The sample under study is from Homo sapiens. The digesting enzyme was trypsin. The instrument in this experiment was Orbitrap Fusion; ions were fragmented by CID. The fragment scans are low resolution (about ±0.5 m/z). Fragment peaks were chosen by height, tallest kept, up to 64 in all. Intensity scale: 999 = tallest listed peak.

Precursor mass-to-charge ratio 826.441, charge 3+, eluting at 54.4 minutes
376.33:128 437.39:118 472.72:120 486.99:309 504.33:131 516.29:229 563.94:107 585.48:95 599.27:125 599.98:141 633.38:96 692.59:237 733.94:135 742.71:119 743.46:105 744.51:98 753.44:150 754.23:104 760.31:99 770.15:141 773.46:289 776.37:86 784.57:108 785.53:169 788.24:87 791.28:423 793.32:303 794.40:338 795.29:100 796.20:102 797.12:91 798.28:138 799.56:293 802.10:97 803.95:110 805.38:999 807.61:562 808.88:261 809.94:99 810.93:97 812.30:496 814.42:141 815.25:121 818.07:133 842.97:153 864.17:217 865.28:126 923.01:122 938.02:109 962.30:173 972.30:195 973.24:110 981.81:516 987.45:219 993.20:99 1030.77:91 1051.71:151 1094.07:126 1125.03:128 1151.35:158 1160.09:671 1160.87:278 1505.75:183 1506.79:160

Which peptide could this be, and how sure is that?
(tmt)-GNDK(tmt)VPGAWTEAC(cam)EQK(tmt)
ID confidence: 0.99

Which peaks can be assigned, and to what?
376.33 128 y1
437.39 118 b4++
472.72 120 unknown
486.99 309 b5++
504.33 131 y2
516.29 229 b3
563.94 107 b7++
585.48 95 unknown
599.27 125 b8++
599.98 141 unknown
633.38 96 y3
692.59 237 b9++
733.94 135 b10-H2O++
742.71 119 b10++
743.46 105 unknown
744.51 98 unknown
753.44 150 y11++
754.23 104 unknown
760.31 99 unknown
770.15 141 unknown
773.46 289 unknown
776.37 86 y4-NH3
784.57 108 unknown
785.53 169 unknown
788.24 87 unknown
791.28 423 unknown
793.32 303 y4
794.40 338 unknown
795.29 100 unknown
796.20 102 unknown
797.12 91 unknown
798.28 138 unknown
799.56 293 unknown
802.10 97 unknown
803.95 110 unknown
805.38 999 unknown
807.61 562 b11++
808.88 261 unknown
809.94 99 unknown
810.93 97 unknown
812.30 496 unknown
814.42 141 unknown
815.25 121 unknown
818.07 133 unknown
842.97 153 b12++
864.17 217 unknown
865.28 126 unknown
923.01 122 b13++
938.02 109 unknown
962.30 173 unknown
972.30 195 unknown
973.24 110 unknown
981.81 516 y13++
987.45 219 b14++
993.20 99 unknown
1030.77 91 unknown
1051.71 151 b15++
1094.07 126 unknown
1125.03 128 unknown
1151.35 158 unknown
1160.09 671 unknown
1160.87 278 unknown
1505.75 183 y11
1506.79 160 y11 M+1

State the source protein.
Cytosolic 10-formyltetrahydrofolate dehydrogenase (ALDH1L1, O75891), residues 226 to 241.

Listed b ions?
b3, b4, b5, b7, b8, b9, b10, b11, b12, b13, b14 and b15.